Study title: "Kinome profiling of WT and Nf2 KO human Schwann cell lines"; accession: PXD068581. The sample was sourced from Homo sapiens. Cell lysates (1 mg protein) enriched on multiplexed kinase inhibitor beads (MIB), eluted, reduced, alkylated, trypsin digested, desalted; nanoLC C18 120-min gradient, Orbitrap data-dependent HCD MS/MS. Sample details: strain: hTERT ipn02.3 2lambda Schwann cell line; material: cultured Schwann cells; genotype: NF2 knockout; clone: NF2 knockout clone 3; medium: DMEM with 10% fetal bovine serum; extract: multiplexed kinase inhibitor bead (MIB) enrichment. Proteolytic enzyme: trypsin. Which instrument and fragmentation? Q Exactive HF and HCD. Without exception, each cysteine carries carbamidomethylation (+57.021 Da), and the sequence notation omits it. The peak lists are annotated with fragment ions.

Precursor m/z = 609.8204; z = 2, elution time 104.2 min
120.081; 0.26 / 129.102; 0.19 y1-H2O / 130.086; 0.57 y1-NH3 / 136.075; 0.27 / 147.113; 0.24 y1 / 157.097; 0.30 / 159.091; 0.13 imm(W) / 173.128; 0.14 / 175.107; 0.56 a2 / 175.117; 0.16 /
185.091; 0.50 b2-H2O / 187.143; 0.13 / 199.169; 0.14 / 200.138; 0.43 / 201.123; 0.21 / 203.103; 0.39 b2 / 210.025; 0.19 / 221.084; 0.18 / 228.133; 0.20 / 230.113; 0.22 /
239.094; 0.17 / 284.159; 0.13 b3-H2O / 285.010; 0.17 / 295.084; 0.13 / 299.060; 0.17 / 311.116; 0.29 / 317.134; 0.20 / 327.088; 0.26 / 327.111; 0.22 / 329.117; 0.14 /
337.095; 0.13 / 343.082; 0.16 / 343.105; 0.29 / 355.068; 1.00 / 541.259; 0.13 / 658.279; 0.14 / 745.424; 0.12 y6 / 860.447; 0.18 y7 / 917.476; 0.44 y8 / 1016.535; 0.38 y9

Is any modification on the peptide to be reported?
No modifications to list.

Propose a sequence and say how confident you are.
TTVGDWLDAIK (99%)

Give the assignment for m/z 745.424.
m/z 745.424 represents y6, namely the last 6 residues (WLDAIK), charge 1+.

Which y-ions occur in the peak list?
y1, y6, y7, y8 and y9.

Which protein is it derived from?
Ephrin type-B receptor 3 (EPHB3, P54753), residues 928 to 938.

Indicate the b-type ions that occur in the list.
b2.